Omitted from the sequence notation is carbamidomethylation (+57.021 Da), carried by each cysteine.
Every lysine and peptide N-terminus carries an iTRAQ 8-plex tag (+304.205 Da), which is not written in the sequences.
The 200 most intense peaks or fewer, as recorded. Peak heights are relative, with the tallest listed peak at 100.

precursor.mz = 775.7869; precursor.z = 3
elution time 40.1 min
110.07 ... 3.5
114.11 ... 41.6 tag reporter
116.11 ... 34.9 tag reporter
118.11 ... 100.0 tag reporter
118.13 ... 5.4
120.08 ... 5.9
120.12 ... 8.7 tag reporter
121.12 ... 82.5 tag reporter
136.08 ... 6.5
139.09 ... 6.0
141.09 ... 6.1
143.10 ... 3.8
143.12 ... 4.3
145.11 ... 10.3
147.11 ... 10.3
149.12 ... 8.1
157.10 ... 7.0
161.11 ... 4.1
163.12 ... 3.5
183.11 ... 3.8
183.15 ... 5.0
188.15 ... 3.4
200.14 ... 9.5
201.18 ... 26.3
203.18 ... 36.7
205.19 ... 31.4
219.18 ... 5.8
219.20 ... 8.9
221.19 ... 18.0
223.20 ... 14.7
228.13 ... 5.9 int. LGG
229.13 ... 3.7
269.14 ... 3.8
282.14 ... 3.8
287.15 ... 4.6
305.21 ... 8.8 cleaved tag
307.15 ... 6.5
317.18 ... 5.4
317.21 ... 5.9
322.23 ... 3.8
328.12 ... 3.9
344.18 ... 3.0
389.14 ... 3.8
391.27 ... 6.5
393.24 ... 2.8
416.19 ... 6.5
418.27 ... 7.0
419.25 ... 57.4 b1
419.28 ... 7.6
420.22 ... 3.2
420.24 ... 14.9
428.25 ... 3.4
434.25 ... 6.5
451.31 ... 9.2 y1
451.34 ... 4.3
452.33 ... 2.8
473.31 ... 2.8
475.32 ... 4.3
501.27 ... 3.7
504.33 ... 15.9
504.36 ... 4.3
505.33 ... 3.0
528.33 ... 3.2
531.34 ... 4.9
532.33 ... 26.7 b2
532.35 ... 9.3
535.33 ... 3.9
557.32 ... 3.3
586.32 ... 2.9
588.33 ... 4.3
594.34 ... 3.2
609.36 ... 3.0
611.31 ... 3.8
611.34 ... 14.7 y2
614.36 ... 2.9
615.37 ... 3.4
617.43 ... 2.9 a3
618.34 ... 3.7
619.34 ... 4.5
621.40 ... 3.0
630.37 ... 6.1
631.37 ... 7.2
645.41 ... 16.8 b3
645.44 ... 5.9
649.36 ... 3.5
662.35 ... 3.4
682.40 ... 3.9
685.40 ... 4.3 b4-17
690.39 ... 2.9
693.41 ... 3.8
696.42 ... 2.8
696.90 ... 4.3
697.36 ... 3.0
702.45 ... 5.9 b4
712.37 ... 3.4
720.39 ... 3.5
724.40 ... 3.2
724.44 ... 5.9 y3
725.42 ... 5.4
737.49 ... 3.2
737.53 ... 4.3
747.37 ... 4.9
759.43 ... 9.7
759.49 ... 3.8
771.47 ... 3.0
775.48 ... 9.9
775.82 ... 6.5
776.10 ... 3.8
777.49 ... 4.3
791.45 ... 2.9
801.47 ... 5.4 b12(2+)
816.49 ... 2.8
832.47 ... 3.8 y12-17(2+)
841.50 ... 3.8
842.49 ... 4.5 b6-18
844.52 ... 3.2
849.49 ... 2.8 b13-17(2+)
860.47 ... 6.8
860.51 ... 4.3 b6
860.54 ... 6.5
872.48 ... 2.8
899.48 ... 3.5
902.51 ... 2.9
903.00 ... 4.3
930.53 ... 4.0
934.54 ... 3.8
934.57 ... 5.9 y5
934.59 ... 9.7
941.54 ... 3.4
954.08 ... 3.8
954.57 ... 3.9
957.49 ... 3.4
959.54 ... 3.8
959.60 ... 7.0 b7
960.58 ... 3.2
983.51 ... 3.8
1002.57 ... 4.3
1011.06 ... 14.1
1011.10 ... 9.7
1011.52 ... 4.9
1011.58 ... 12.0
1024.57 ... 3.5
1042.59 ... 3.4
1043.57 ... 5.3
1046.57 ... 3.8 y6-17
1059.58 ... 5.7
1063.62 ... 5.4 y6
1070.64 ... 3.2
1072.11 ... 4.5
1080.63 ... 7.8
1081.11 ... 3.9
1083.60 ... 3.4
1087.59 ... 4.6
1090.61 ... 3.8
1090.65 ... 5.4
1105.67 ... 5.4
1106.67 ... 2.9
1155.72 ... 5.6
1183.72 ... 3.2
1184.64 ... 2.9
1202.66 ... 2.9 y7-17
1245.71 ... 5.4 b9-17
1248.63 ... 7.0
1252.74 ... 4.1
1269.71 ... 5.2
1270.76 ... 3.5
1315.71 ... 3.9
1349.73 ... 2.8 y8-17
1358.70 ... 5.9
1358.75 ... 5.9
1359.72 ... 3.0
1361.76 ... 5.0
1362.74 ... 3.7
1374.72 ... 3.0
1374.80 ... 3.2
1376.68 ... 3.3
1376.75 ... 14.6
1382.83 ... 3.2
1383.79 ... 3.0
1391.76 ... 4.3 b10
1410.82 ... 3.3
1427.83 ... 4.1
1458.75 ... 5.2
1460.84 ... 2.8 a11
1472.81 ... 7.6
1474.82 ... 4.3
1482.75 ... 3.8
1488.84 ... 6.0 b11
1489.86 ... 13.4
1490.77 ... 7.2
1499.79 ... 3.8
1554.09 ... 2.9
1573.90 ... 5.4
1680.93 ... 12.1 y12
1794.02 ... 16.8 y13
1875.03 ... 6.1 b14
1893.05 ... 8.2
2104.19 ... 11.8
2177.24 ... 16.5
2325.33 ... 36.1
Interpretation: NILGGTVFREPIICK, probability 0.99
Precursor error: -4.8 ppm; From protein: Isocitrate dehydrogenase [NADP] (IDH2, A0ABI7YM89); Residues: 141-155; Precursor neutral mass: 2324.339 Da; Stretches of unproven order: G5-T6, F8-R9

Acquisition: This sample is of Felis catus origin. Sample details: time: 7 days post-infection. Enzyme: trypsin. Instrument of acquisition: TripleTOF 5600.